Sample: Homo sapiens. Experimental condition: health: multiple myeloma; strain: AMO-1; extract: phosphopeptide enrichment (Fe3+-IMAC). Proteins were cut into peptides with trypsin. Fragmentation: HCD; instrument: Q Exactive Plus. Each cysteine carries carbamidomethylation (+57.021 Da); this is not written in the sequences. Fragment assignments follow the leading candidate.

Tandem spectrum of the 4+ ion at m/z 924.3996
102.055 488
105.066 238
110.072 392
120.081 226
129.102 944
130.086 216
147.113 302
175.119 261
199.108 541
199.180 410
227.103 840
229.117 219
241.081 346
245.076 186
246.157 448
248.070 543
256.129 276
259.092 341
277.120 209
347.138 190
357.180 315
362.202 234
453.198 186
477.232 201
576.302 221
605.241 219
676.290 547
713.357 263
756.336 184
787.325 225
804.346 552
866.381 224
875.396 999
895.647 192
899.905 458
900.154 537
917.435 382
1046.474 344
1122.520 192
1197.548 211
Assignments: immonium E (102.06), immonium H (110.07), y1-18 (129.10), y1-17 (130.09), y1 (147.11), a2 (199.18), y6^2 (357.18), y3 (362.20), y4 (477.23), y5 (576.30), y6 (713.36), b13^2 (756.34), b16^2 (899.91)
Top hit: ILDELDKDDSTHESLSQES(ph)ESEEDGIHVDSQK
Reliability: outside chance
Also possible: ILDELDKDDSTHESLSQESES(ph)EEDGIHVDSQK (outside chance); ILDELDKDDSTHESLS(ph)QESESEEDGIHVDSQK (outside chance); ILDELDKDDSTHES(ph)LSQESESEEDGIHVDSQK (outside chance)
Measured neutral mass: 3693.569 Da